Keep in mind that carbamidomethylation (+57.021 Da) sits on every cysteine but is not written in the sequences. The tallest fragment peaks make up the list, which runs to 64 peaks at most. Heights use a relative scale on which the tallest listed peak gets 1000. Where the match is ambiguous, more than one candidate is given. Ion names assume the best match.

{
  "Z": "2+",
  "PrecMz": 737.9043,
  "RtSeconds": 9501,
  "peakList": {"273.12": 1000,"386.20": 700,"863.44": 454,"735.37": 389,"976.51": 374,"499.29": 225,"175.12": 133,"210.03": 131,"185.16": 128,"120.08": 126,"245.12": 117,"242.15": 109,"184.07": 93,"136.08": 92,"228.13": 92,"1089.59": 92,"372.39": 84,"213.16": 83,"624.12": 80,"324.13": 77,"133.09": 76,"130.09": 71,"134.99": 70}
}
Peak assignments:
immonium F	120.08
y1	175.12
b2-H2O	184.07
int LQ	242.15
a3	245.12
b3	273.12
b4	386.20
b5	499.29
y6	735.37
y7	863.44
y8	976.51
y9	1089.59
Peptide: [Carbamyl]-TGALLLQGFIQDR (prob. 90%)
Mods: carbamylation on the N-terminus
Precursor error: +0.0 ppm

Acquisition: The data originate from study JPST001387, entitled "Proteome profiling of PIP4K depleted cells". In terms of species, the sample is from Homo sapiens. Sample details: strain: U2OS; material: cells. Protease: trypsin. The mass spectrometer used for acquisition was Q Exactive.